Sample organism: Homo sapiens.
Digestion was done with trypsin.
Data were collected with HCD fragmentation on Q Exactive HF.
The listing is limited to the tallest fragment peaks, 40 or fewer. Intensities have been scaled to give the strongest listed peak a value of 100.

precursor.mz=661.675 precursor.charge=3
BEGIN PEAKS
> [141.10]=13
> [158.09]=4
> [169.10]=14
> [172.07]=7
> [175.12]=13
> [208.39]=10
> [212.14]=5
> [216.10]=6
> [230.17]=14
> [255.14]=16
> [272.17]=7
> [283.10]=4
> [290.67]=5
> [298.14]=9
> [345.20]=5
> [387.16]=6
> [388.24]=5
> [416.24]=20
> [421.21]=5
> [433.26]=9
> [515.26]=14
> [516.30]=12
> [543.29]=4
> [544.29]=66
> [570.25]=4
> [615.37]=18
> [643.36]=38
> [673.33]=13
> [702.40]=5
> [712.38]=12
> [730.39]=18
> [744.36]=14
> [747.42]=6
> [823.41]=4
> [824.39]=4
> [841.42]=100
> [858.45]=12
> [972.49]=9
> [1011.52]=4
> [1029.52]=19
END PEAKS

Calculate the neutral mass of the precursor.
With 1.00728 as the proton mass, (m/z − 1.00728) × 3 = 1982.003 Da.

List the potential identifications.
[TMT6plex]-GEQVSQNGLPAEQGSPR
Confidence: high

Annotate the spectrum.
{"y8": 841.42, "b3": 544.29, "b4": 643.36, "b2": 416.24, "b8": 1029.52, "b5": 730.39, "a4": 615.37, "y2-17": 255.14, "intact tag": 230.17, "y7": 744.36, "internal PA": 169.10, "internal PA-28": 141.10, "y6": 673.33, "y1": 175.12, "b5-18": 712.38, "a3": 516.30, "b6": 858.45, "b7": 972.49, "internal PAE": 298.14, "y2": 272.17, "internal NG": 172.07, "internal SQ": 216.10, "internal SQNG": 387.16, "a2": 388.24, "y8^2": 421.21, "a5": 702.40, "y8-18": 823.41, "y8-17": 824.39, "internal PAEQGS": 570.25, "y10": 1011.52, "y1-17": 158.09}

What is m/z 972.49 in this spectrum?
m/z 972.49 represents b7, namely the first 7 residues (GEQVSQN), charge 1+.

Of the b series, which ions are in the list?
b2, b3, b4, b5, b6, b7 and b8.

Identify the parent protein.
Spectrin beta chain, non-erythrocytic 1 (SPTBN1, Q01082), residues 2124 to 2140.

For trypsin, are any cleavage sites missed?
None present.